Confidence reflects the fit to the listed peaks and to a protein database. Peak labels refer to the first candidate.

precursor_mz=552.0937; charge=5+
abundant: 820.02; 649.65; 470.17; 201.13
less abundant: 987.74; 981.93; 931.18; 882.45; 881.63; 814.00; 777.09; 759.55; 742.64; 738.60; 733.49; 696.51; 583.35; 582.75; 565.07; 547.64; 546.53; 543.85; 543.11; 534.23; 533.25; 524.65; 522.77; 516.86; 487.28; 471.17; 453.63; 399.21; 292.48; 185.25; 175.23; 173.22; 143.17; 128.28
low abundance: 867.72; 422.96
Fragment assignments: 470.17 [y4]; 820.02 [y20+++]; 201.13 [b2]; 173.22 [a2]; 583.35 [y5]; 738.60 [y18+++]; 777.09 [y19+++]; 471.17 [y4 iso1]; 399.21 [y3]; 696.51 [y6]; 981.93 [b16++]; 175.23 [y1]
Hits: {"VTVEDC[+57.0215]IEKVENRFELVLLASHR": 0.99}
Error: -0.2 ppm | Bond coverage: 10 of 22 | Protein match: DNA-directed RNA polymerase subunit omega (rpoZ, A9VYZ2) | Precursor neutral mass: 2755.432 Da | Residues the ladder does not order: V1-T2, C6-L16, S21-H22

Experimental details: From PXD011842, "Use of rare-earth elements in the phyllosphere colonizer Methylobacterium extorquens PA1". Organism of origin: Methylorubrum extorquens PA1. Sample details: strain: PA1; material: bacterial cells; setting: in planta (Arabidopsis thaliana phyllosphere). The proteins underwent trypsin digestion. Spectra from Orbitrap Fusion, fragmentation method HCD. The fragment scans are low resolution (about ±0.5 m/z).